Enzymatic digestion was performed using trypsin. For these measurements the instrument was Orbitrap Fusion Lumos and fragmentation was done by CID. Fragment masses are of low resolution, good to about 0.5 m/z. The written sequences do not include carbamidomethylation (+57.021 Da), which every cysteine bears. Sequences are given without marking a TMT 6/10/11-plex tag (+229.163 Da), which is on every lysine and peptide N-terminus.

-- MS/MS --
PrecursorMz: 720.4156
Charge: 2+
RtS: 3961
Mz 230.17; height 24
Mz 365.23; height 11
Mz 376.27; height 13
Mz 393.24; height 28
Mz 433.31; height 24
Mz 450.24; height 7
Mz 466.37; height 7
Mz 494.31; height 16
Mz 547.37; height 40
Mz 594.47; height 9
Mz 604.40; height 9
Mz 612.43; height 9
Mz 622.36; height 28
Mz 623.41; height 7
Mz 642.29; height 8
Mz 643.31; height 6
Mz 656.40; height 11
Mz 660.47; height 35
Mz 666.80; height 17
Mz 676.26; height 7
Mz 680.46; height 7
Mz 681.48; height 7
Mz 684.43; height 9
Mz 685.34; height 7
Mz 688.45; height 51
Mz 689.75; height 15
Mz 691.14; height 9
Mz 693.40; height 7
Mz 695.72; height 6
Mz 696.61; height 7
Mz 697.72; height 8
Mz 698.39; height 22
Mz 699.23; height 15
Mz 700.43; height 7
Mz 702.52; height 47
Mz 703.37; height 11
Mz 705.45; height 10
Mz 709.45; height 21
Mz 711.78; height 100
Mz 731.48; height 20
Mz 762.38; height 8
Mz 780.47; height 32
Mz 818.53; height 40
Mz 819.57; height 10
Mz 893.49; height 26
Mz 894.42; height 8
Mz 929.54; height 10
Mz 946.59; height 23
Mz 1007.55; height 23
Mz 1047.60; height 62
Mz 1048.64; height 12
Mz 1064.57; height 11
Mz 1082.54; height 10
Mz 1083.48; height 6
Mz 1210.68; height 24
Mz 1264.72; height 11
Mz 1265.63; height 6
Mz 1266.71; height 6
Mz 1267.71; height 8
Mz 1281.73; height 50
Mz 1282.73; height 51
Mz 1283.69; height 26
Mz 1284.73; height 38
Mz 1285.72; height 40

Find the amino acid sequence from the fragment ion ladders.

From precursor m/z 720.4156 and charge 2+, the neutral mass comes to 1438.817 Da.

The y series is read from the C-terminus and starts from water plus a proton (19.018):
y1 376.27: +357.25 = K(+229.16)
y2 433.31: +57.04 = G
y3 547.37: +114.06 = N
y4 660.47: +113.10 = L/I
y5 731.48: +71.01 = A
y6 818.53: +87.05 = S
y7 946.59: +128.06 = Q
y8 1047.60: +101.01 = T
Taking the last y ion from MH+ leaves 392.22 = Y with the terminal +229.16

From a start of one proton (1.007), the b ions read from the N-terminal end:
b1 393.24: +392.23 = Y with the terminal +229.16
b2 494.31: +101.07 = T
b3 622.36: +128.05 = Q
b4 709.45: +87.09 = S
b5 780.47: +71.02 = A
b6 893.49: +113.02 = L/I
b7 1007.55: +114.06 = N
b8 1064.57: +57.02 = G
Mass difference, last b ion to MH+ minus H2O: 357.24 = K(+229.16)

Answer: the peptide is YTQSALNGK, with calculated mass 1438.819 Da. These steps cannot tell L from I.

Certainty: 0.99
Assignments:
- 365.23: a_1
- 376.27: y_1
- 393.24: b_1
- 433.31: y_2
- 466.37: a_2
- 494.31: b_2
- 547.37: y_3
- 594.47: a_3
- 604.40: b_3-18
- 622.36: b_3
- 623.41: b_3 13C
- 660.47: y_4
- 709.45: b_4
- 711.78: precursor-18(2+)
- 731.48: y_5
- 762.38: b_5-18
- 780.47: b_5
- 818.53: y_6
- 819.57: y_6 13C
- 893.49: b_6
- 894.42: b_6 13C
- 929.54: y_7-17
- 946.59: y_7
- 1007.55: b_7
- 1047.60: y_8
- 1048.64: y_8 13C
- 1064.57: b_8